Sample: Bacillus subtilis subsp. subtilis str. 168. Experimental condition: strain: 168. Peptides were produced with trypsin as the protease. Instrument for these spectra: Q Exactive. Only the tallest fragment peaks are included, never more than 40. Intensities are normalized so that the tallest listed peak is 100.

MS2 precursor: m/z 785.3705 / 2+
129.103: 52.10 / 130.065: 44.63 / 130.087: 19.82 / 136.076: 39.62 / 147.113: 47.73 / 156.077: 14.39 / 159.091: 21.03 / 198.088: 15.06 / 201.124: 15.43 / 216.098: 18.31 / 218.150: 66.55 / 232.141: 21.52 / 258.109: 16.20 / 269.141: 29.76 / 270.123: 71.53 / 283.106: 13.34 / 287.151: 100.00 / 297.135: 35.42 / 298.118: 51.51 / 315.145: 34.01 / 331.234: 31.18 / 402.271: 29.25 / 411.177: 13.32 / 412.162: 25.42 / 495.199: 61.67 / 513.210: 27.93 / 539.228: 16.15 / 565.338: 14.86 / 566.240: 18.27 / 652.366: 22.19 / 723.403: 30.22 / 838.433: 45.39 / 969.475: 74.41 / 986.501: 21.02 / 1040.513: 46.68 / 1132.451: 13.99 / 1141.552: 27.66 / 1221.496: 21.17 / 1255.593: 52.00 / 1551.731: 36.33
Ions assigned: 147.11 is y1 +K; 218.15 is y2 +A; 331.23 is y3 +I; 402.27 is y4 +A; 565.34 is y5 +Y; 652.37 is y6 +S; 723.40 is y7 +A; 838.43 is y8 +D; 969.48 is y9 +M; 1040.51 is y10 +A; 1141.55 is y11 +T; 1255.59 is y12 +N; 315.15 is b2 +QW; 129.10 is y1-H2O; 130.09 is y1-NH3; 201.12 is y2-NH3; 297.14 is b2-H2O; 298.12 is b2-NH3; 411.18 is b3-H2O; 412.16 is b3-NH3; 513.21 is b4-NH3; 1221.50 is b11-H2O; 287.15 is a2; 198.09 is int NT-H2O; 216.10 is int NT; 136.08 is imm Y; 159.09 is imm W
Assignment: QWNTAMDASYAIAK [99%]
Modifications: none | Monoisotopic mass: 1568.7293 Da | Mass error: -1.8 ppm | Backbone bonds with an ion: 12 of 13 | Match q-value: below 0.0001 | Protein's organism: Bacillus subtilis | Residues the ladder does not order: Q1-W2